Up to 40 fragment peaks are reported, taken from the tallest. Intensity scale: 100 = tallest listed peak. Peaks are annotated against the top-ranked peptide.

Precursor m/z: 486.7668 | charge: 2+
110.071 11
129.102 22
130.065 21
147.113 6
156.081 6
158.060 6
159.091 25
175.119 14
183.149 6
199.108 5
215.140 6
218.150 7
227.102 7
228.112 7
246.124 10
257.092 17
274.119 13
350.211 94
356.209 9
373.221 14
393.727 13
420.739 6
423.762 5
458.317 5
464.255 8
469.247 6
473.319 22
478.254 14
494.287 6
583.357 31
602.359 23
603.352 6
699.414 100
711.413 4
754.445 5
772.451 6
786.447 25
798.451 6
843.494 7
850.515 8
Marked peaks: {"y1": 175.119, "y4": 473.319, "y5": 602.359, "y6": 699.414, "y6^2": 350.211, "y7": 786.447, "y7^2": 393.727, "b2": 274.119, "a2": 246.124, "precursor-17^2": 478.254, "int PE-28": 199.108, "int PE": 227.102, "Imm-W": 159.091}
Best candidate: WSPEAVKR (prob. 99%)
Theoretical neutral mass: 971.5189 Da
Precursor error: +0.2 ppm
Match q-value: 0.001
Protein: L-fucose isomerase (fucI, B2UN39)
Position in protein: 365-372
Precursor neutral mass: 971.519 Da
Specificity: one end was not made by the enzyme
Stretches of unproven order: A5-K7

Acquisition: organism=Akkermansia muciniphila ATCC BAA-835. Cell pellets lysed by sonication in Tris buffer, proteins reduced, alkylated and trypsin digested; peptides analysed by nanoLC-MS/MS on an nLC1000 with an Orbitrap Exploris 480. Experimental condition: strain: MucT (ATCC BAA-835); material: cells; medium: basal medium; treatment: vehicle control; time: 21 h. Proteolysis: trypsin. Run on Orbitrap Exploris 480, fragmented with HCD.